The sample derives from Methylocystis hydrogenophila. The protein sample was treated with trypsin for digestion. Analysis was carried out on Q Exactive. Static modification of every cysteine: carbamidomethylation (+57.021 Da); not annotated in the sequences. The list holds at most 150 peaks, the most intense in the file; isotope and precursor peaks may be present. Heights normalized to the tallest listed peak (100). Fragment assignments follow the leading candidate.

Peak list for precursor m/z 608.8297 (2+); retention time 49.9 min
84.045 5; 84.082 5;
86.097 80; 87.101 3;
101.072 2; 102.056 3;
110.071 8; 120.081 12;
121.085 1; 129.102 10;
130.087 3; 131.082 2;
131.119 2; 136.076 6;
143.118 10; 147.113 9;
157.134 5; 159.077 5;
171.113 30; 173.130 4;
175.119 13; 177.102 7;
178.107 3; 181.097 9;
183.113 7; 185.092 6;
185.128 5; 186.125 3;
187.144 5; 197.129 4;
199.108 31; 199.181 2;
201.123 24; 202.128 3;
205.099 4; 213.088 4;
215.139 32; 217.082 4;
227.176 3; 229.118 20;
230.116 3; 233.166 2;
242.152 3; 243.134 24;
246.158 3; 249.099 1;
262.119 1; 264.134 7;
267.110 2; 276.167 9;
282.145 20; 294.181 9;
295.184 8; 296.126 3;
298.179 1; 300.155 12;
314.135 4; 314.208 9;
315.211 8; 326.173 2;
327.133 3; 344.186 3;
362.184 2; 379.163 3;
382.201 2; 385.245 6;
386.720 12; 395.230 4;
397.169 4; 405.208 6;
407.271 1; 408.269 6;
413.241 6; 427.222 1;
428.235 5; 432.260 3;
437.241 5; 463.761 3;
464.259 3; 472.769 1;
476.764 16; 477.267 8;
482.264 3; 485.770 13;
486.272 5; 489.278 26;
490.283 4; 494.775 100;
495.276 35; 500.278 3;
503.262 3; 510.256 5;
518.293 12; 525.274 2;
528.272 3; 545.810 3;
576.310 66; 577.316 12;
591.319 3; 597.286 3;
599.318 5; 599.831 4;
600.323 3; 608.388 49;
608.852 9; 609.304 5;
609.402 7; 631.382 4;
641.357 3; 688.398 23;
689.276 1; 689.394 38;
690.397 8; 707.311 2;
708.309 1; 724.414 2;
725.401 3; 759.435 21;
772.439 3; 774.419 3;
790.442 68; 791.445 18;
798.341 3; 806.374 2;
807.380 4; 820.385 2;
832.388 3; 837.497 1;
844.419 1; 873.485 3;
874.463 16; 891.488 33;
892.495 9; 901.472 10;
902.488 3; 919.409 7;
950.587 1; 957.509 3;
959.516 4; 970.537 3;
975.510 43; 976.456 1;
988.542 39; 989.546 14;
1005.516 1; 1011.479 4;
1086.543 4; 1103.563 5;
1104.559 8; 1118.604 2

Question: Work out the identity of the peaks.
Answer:
175.12 → y1
246.16 → y2
432.26 → y4
489.28 → y5
576.31 → y6
689.39 → y7
790.44 → y8
891.49 → y9
988.54 → y10
494.78 → y10 2+
1103.56 → y11
229.12 → b2
326.17 → b3
427.22 → b4
528.27 → b5
641.36 → b6
772.44 → y8-H2O
386.72 → y8-H2O 2+
873.49 → y9-H2O
874.46 → y9-NH3
437.24 → y9-H2O 2+
970.54 → y10-H2O
485.77 → y10-H2O 2+
1086.54 → y11-NH3
510.26 → b5-H2O
201.12 → a2
298.18 → a3
599.83 → precursor-H2O 2+
143.12 → int. VA-CO
171.11 → int. VA
181.10 → int. PT-H2O
185.09 → int. DP-CO
187.14 → int. TL-CO
197.13 → int. TL-H2O
199.11 → int. PT
213.09 → int. DP
215.14 → int. TL
282.15 → int. PTT-H2O
296.13 → int. DPT-H2O
300.16 → int. PTT
314.14 → int. DPT
413.24 → int. PTTL
86.10 → L/I immonium
87.10 → L/I immonium isotope
202.13 → a2 isotope
486.27 → y10-H2O 2+ isotope
490.28 → y5 isotope
495.28 → y10 2+ isotope
577.32 → y6 isotope
690.40 → y7 isotope
791.45 → y8 isotope
892.50 → y9 isotope
989.55 → y10 isotope

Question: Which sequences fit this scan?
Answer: IDPTTLSGSVAR
Match probability: 99%
Probable co-eluting peptide: LETDAGLIETR, 2+, precursor 609.32. Ions: b2 243.13, y2 276.17, y3 405.21, y4 518.29, y5 631.38, y6 688.40, y7 759.44, y9 975.51, y10 1104.56